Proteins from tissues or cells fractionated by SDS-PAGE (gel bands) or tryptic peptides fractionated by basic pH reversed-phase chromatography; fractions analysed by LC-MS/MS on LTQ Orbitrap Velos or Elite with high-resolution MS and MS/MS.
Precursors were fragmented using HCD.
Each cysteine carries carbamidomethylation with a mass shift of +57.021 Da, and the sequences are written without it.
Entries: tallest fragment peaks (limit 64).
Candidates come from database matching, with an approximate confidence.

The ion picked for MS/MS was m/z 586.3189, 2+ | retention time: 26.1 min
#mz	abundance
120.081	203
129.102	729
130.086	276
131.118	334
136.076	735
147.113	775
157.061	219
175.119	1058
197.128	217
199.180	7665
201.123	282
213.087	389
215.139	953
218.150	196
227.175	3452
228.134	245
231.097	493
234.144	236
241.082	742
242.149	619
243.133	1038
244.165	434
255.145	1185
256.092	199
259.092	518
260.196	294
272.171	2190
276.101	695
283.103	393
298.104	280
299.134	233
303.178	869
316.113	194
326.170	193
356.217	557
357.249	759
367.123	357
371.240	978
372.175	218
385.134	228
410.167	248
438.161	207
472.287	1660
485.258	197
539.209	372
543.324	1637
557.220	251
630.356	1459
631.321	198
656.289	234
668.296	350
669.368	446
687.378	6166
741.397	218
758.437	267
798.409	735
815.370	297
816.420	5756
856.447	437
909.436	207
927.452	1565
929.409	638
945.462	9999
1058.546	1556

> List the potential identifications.
LLEEGSATVPR, probability 99%

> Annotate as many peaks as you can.
y_1 175.119; y_2 272.171; y_3 371.240; y_4 472.287; y_5 543.324; y_6 630.356; y_7 687.378; y_8 816.420; y_9 945.462; y_10 1058.546; b_2 227.175; b_3 356.217; b_4 485.258; y_2-NH3 255.145; y_7-H2O 669.368; y_8-H2O 798.409; y_9-H2O 927.452; a_2 199.180; int VP 197.128; int TV 201.123; int LE-CO 215.139; int EE-CO 231.097; int EE-H2O 241.082; int LE 243.133; int EE 259.092; int EEG-H2O 298.104; int EEG 316.113; int LEE 372.175

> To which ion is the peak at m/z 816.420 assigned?
m/z 816.420 = y_8; the last 8 residues (EGSATVPR), charge 1+.

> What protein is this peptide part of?
Interferon-induced GTP-binding protein Mx2 (MX2, P20592), residues 359 to 369.